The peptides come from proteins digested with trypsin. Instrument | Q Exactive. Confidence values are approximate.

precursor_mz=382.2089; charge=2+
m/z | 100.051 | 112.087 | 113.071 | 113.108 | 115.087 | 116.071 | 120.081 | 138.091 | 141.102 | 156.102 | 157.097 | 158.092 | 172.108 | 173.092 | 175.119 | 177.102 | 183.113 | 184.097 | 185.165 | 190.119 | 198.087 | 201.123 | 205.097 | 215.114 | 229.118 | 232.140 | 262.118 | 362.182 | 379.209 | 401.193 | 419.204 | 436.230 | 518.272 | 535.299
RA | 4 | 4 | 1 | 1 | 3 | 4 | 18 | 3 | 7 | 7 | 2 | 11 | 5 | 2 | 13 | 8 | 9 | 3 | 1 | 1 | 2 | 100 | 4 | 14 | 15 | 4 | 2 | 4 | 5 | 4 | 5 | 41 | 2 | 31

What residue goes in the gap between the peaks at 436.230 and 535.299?
Here the gap is 99.069, a match for valine (V) with its residue mass of 99.068.

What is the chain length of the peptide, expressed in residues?
Length: 7 residues.

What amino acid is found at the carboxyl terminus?
Arginine, i.e. R.

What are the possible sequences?
DLVGFGR, 99%

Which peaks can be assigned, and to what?
175.12: y1, 232.14: y2, 379.21: y3, 436.23: y4, 535.30: y5, 229.12: b2, 158.09: y1-17, 215.11: y2-17, 362.18: y3-17, 419.20: y4-17, 518.27: y5-17, 201.12: a2, 157.10: internal-VG, 177.10: internal-GF-28, 205.10: internal-GF, 262.12: internal-GFG, 112.09: R-17 immonium, 120.08: F immonium

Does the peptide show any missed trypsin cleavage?
Zero.